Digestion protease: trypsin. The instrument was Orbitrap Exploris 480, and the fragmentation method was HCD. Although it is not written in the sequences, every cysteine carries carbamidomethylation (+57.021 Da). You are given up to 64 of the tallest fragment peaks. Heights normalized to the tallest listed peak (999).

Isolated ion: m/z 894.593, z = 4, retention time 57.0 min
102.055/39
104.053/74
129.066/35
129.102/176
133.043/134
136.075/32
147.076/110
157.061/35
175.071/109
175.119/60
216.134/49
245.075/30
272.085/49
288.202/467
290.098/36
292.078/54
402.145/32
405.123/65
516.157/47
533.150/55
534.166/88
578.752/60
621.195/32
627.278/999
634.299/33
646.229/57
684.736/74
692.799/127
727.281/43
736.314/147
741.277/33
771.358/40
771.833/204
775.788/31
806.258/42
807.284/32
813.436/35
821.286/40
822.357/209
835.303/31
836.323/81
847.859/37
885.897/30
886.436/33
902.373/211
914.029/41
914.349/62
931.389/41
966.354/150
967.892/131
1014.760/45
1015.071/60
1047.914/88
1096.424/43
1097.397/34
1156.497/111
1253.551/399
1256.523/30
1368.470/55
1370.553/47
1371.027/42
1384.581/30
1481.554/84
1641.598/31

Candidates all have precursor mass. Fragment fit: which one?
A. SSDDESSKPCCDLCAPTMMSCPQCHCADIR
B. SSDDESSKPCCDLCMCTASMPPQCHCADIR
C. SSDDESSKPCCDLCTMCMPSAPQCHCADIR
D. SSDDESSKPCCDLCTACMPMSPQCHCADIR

SSDDESSKPCCDLCMCTASMPPQCHCADIR (B).

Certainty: 99%
Identified fragments: immonium E 102.055, immonium M 104.053, immonium C(cam) 133.043, a2 147.076, b2-H2O 157.061, b2 175.071, y1 175.119, internal SK 216.134, internal DE 245.075, b3-H2O 272.085, y2 288.202, b3 290.098, internal CM 292.078, b4 405.123, b5-H2O 516.157, internal PCCD 533.150, b5 534.166, y9++ 578.752, b6 621.195, y10++ 627.278, y5 634.299, internal PCCDL 646.229, b12++ 684.736, y11++ 692.799, y12++ 736.314, b13++ 741.277, y6 771.358, y13++ 771.833, internal PCCDLC 806.258, b14++ 821.286, y14++ 822.357, b8 836.323, y15++ 902.373, y7 931.389, y16++ 967.892, y17++ 1047.914, y9 1156.497, y10 1253.551, b12 1368.470, y11 1384.581, b13 1481.554